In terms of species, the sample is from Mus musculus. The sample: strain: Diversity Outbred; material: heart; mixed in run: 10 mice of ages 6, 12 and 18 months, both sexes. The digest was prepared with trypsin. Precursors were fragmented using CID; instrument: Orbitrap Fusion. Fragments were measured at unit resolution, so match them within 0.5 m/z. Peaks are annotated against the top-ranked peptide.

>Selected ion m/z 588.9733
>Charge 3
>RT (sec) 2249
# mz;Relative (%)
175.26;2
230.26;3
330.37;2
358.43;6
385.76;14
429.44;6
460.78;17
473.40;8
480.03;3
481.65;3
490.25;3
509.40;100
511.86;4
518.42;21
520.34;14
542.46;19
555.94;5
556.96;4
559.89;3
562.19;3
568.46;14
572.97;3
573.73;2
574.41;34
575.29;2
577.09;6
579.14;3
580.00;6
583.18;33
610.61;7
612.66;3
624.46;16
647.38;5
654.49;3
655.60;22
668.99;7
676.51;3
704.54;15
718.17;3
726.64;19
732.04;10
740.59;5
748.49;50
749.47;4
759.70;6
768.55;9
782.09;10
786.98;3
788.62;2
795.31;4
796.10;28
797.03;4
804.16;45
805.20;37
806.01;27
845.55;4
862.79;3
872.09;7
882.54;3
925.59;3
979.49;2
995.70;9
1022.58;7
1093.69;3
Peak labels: no assignments
Peptide call: not identified
Precursor neutral mass: 1763.898 Da